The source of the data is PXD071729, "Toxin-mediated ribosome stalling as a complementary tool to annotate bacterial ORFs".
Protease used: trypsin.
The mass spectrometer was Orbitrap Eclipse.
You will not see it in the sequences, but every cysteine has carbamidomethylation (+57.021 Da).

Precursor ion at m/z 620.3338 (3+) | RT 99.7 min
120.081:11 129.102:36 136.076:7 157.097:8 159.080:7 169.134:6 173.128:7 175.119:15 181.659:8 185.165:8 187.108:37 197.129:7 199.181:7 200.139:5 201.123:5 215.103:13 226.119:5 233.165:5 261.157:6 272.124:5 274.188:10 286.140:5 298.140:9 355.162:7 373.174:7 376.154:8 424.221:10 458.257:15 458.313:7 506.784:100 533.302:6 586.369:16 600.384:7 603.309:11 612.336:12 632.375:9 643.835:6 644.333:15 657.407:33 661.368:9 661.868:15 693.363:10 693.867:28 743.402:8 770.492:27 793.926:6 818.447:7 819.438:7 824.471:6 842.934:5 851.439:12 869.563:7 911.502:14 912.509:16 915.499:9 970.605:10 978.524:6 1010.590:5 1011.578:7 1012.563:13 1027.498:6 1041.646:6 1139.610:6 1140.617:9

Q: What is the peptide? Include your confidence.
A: DVAGDGTTTATVLAQALVR
Estimated confidence: 0.99

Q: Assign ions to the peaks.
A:
y(1): 175.119
a(2): 187.108
b(2): 215.103
y(2): 274.188
b(3): 286.140
y(4): 458.313
y(5): 586.369
y(6): 657.407
y(7): 770.492
y(8): 869.563
y(9): 970.605
y(10): 1041.646

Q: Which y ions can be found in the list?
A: y1, y2, y4, y5, y6, y7, y8, y9 and y10.